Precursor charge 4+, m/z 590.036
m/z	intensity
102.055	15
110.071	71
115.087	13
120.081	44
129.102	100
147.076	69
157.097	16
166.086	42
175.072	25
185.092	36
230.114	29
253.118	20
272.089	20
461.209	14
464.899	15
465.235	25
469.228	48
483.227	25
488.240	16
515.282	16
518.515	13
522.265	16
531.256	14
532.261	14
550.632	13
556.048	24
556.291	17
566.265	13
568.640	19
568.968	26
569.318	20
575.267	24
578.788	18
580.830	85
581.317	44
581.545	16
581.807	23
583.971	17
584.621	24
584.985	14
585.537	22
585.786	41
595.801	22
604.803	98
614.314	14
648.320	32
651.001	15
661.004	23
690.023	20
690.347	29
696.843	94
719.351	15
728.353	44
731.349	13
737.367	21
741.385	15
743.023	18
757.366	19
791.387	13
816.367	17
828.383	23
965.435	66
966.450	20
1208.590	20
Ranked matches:
#1 SSDSPRPTHPSPQSSNRKSASF, probability 99%
Calculated monoisotopic mass: 2356.1156 Da | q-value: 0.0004 | From protein: Calmodulin-regulated spectrin-associated protein 2 (CAMSAP2, Q08AD1) | Protein positions: 960-981 | Observed mass: 2356.115 Da
Labelled peaks: 110.071 -> immonium H | 120.081 -> immonium F | 147.076 -> a2 | 157.097 -> internal SP-CO | 166.086 -> y1 | 175.072 -> b2 | 185.092 -> internal SP | 253.118 -> y2 | 272.089 -> b3-H2O | 464.899 -> y13 3+ | 465.235 -> y13 3+ iso1 | 483.227 -> b9 2+ | 566.265 -> b11-H2O 2+ | 575.267 -> b11 2+ | 585.537 -> p-H2O 4+ | 585.786 -> p-NH3 4+ | 595.801 -> y11-H2O 2+ | 604.803 -> y11 2+ | 648.320 -> y12 2+ | 661.004 -> y18 3+ | 696.843 -> y13 2+ | 728.353 -> y20 3+ | 757.366 -> y21 3+ | 828.383 -> b8 | 965.435 -> b9 | 1208.590 -> y11

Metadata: Sample species: Homo sapiens. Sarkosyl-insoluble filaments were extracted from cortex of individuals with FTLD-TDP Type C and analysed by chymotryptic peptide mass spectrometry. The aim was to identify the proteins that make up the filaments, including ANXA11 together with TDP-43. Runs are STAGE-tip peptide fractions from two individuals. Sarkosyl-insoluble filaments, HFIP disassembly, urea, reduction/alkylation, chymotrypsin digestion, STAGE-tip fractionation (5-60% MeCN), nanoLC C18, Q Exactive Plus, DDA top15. Sample details: material: prefrontal cortex, sarkosyl-insoluble filament extract; clinical group: FTLD-TDP type C; extract: sarkosyl-insoluble, chymotrypsin digest; fraction: 3. Proteins were digested with chymotrypsin. The peptide ions were fragmented by HCD; the mass spectrometer was Q Exactive Plus.